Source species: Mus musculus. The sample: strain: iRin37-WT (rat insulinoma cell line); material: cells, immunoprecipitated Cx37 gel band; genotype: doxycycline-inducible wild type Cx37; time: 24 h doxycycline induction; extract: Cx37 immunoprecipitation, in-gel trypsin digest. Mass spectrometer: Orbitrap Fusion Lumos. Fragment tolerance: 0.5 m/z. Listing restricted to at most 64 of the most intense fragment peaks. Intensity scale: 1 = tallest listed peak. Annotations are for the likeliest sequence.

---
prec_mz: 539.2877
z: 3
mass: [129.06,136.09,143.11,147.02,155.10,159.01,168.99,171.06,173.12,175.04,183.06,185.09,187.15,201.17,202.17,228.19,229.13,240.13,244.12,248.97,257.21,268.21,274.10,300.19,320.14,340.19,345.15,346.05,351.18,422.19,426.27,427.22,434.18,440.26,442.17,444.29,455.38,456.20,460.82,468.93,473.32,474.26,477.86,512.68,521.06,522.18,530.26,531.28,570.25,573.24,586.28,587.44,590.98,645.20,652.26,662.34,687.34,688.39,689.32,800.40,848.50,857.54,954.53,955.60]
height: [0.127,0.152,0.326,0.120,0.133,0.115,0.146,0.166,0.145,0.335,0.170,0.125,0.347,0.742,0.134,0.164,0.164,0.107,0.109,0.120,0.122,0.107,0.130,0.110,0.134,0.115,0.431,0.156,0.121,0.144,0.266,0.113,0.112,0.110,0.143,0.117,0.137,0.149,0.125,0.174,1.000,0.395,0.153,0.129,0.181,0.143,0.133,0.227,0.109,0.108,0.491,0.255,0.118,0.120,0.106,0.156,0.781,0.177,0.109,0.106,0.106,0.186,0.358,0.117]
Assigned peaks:
m/z 175.04: y1
m/z 274.10: y2
m/z 345.15: y3
m/z 173.12: y3(2+)
m/z 473.32: y4
m/z 586.28: y5
m/z 687.34: y6
m/z 800.40: y7
m/z 857.54: y8
m/z 954.53: y9
m/z 477.86: y9(2+)
m/z 229.13: b2
m/z 662.34: b6
m/z 573.24: b5-H2O
m/z 645.20: b6-NH3
m/z 201.17: a2
m/z 456.20: y4-NH3 or b9-H2O(2+)
m/z 474.26: y4 13C
m/z 688.39: y6 13C
m/z 955.60: y9 13C
Top hit: DLNTM(ox)APGLTIQAVR
ID confidence: very high, 99%
Mods: oxidation on M5
Intensity explained: 49%
Precursor neutral mass: 1614.841 Da